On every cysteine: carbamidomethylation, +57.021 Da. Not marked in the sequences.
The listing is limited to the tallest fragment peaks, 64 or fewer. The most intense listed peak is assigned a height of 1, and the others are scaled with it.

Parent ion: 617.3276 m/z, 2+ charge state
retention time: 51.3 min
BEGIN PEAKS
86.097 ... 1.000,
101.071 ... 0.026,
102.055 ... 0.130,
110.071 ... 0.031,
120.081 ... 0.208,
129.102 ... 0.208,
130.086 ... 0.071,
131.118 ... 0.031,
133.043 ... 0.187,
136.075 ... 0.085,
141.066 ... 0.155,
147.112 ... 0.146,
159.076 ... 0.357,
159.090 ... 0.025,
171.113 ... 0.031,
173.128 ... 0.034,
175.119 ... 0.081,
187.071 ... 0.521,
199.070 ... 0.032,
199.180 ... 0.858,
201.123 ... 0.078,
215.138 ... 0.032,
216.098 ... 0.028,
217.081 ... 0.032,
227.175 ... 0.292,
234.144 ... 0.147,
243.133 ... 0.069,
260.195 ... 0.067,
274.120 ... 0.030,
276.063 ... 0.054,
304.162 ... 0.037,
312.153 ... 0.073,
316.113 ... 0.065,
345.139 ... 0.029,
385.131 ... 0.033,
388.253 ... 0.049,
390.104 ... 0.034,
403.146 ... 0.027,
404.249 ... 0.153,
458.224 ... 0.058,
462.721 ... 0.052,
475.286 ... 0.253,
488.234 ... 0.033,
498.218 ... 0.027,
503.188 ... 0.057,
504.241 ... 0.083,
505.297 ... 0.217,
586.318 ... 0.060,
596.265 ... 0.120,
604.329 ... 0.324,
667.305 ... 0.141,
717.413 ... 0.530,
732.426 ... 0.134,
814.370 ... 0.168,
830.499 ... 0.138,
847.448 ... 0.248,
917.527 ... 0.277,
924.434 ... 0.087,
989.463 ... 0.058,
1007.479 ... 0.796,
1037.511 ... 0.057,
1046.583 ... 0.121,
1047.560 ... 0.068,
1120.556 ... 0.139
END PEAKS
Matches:
  ILCDNITGLSK (firm, 99%)
Modifications: only the fixed ones
Chemical formula: C52H92N14O18S
Theoretical neutral mass: 1232.6435 Da
Precursor error: -2.3 ppm
Explained intensity: 57%
Measured neutral mass: 1232.641 Da
Fragment matches:
mz,ion
86.097,imm L/I
129.102,y_1-H2O
130.086,y_1-NH3
133.043,imm C(cam)
141.066,internal TG-H2O
147.112,y_1
159.076,internal TG
171.113,internal GL
173.128,internal LS-CO
199.180,a_2
201.123,internal LS
215.138,internal IT
227.175,b_2
234.144,y_2
274.120,internal LC
276.063,internal CD
390.104,internal CDN
404.249,y_4
503.188,internal LCDN
504.241,y_9 2+
505.297,y_5
732.426,y_7
847.448,y_8
989.463,y_9-H2O
1007.479,y_9
1120.556,y_10
Further peaks fit a co-eluting peptide: GEESLLESQIK (2+, m/z 616.82): b_2 187.071, y_2 260.195, b_3 316.113, y_3 388.253, b_4 403.146, y_4 475.286, y_5 604.329, y_6 717.413, y_7 830.499, y_8 917.527

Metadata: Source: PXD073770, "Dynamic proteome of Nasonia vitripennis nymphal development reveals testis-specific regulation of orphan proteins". Source species: Nasonia vitripennis. For digestion, trypsin was used. Acquisition was done on Q Exactive HF.